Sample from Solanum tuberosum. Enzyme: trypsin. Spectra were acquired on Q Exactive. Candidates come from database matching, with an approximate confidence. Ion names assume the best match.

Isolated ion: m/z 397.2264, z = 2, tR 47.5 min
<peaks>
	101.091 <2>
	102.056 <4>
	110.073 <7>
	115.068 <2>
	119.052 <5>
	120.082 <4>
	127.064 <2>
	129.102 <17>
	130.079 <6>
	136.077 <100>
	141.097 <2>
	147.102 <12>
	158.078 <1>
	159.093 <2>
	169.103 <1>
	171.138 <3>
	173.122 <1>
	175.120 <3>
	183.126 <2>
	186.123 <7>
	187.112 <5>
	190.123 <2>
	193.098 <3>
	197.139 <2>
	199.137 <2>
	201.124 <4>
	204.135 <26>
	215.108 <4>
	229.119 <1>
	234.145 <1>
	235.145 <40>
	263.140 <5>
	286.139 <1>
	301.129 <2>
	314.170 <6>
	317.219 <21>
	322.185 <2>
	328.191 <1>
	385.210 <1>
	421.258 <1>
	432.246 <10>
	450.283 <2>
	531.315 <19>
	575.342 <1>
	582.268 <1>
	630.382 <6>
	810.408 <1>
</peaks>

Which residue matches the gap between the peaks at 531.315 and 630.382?
Peak-to-peak difference 99.067; matches valine (V), residue mass 99.068.

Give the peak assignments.
y(2) at 204.135 | y(3) at 317.219 | y(4) at 432.246 | y(5) at 531.315 | y(6) at 630.382 | b(2) at 263.140 | y(1)-H2O at 129.102 | y(2)-H2O at 186.123 | a(2) at 235.145 | int(DI-CO) at 201.124 | int(DI) at 229.119 | int(DIG) at 286.139 | int(VVD) at 314.170 | int(VDIG) at 385.210 | imm(Y) at 136.077

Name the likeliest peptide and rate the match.
  YVVDIGK	98%

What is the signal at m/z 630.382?
m/z 630.382 represents y(6), namely the last 6 residues (VVDIGK), charge 1+.

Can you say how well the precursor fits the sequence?
By calculation the m/z is 397.2264, which means an error of +0.1 ppm.

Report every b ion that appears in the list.
b2.